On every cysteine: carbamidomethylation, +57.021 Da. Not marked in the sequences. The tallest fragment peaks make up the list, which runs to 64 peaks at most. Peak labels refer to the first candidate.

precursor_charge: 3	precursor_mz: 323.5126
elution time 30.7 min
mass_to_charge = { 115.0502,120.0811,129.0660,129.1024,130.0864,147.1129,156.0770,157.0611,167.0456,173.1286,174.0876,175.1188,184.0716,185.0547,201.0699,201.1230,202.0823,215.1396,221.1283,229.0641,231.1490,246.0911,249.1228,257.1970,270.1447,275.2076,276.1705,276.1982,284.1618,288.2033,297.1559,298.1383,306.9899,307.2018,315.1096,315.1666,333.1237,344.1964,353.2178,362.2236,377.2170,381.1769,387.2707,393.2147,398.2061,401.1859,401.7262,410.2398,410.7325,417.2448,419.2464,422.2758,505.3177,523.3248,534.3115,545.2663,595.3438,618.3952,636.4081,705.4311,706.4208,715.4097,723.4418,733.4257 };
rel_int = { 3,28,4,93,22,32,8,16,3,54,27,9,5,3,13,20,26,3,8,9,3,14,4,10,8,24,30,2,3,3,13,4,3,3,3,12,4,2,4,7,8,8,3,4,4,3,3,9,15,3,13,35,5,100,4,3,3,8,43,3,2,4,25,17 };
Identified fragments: 147.11 y1 +K, 275.21 y2 +K, 422.28 y3 +F, 523.32 y4 +T, 636.41 y5 +L, 723.44 y6 +S, 362.22 y6(2+), 419.25 y7(2+) +N, 246.09 b2 +MN, 333.12 b3 +S, 129.10 y1-18, 130.09 y1-17, 257.20 y2-18, 505.32 y4-18, 618.40 y5-18, 705.43 y6-18, 706.42 y6-17, 353.22 y6-18(2+), 410.24 y7-18(2+), 410.73 y7-17(2+), 229.06 b2-17, 315.11 b3-18, 173.13 SL-28 internal, 174.09 NS-28 internal, 184.07 NS-18 internal, 201.12 SL internal, 202.08 NS internal, 215.14 LT internal, 221.13 TF-28 internal, 249.12 TF internal, 276.17 FK internal, 297.16 NSL-18 internal, 315.17 NSL internal, 377.22 TFK internal, 120.08 F immonium
Possible sequences:
1. MNSLTFKK, secure
Intensity explained: 83%
Cleavages seen: 7 of 7
Observed mass: 967.516 Da

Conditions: The sample analysed here came from Homo sapiens. The proteins were cleaved with trypsin. Method used for fragmentation: HCD.